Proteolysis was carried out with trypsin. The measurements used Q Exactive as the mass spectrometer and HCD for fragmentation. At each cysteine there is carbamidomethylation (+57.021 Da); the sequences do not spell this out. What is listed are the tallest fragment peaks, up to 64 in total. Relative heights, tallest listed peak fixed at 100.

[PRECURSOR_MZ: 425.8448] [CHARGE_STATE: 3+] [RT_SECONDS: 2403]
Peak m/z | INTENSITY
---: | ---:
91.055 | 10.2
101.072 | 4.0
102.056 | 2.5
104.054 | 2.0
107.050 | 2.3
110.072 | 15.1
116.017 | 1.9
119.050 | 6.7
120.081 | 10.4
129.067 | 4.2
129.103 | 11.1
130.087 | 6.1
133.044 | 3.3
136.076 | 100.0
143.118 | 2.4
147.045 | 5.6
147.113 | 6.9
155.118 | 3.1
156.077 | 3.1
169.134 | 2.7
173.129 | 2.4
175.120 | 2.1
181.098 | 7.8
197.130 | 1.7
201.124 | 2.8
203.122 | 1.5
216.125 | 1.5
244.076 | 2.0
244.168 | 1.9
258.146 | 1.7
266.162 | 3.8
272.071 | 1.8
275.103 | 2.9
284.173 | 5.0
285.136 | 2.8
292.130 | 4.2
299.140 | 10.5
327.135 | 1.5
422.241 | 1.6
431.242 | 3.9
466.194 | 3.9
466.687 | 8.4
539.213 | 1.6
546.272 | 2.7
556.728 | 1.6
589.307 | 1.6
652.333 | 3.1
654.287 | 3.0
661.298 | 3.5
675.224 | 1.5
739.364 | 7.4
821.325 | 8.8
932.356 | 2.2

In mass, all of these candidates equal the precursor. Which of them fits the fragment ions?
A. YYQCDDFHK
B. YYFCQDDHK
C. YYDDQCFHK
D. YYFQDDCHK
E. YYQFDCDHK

(A)
Matched b and y fragment ions: 9 for A, 4 for B, 6 for C, 4 for D and 5 for E.

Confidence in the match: 99%
Assigned peaks: {"101.072": "Imm-Q", "110.072": "Imm-H", "120.081": "Imm-F", "129.103": "y1-H2O", "130.087": "y1-NH3", "133.044": "Imm-C(cam)", "136.076": "Imm-Y", "147.113": "y1", "216.125": "y3++", "266.162": "y2-H2O", "284.173": "y2", "285.136": "FH internal", "292.130": "YQ internal", "299.140": "a2", "327.135": "b2", "431.242": "y3", "466.194": "y7-H2O++", "466.687": "y7-NH3++", "546.272": "y4", "556.728": "y8++", "661.298": "y5", "821.325": "y6", "932.356": "y7-NH3"}